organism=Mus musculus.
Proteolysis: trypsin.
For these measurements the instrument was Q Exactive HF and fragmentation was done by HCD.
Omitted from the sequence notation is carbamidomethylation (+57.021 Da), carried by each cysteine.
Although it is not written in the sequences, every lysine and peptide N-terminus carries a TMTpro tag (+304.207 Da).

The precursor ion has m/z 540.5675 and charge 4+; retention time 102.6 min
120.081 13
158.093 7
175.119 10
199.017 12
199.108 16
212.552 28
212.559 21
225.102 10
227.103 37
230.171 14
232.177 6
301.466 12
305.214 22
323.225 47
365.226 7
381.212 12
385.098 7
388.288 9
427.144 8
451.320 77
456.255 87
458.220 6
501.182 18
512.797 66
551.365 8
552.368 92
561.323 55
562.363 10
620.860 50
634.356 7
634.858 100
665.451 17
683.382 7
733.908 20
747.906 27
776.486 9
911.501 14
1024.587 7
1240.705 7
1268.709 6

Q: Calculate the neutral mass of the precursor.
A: It comes to 2158.241 Da, via (m/z − 1.00728) × 4.

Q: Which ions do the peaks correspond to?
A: y1 451.320, y2 552.368, y3 665.451, b2 562.363, b5 911.501, b5^2 456.255, b6 1024.587, b6^2 512.797, b7^2 561.323, b8 1268.709, b8^2 634.858, b9^2 683.382, b10^2 747.906, y4-18 776.486, a8 1240.705, internal PE-28 199.108, internal PE 227.103, immonium F 120.081, whole tag 305.214

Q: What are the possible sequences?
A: TRHPDLPFPEITK
Confidence in the match: secure

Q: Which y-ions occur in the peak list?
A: y1, y2 and y3.

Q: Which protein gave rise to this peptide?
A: SWI/SNF-related matrix-associated actin-dependent regulator of chromatin subfamily E member 1-related (Hmg20b, Q9Z104), residues 90 to 102.

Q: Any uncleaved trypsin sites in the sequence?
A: It contains 1, located after R2.

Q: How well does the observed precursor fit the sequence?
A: Theoretical m/z 540.5672; mass error +0.6 ppm.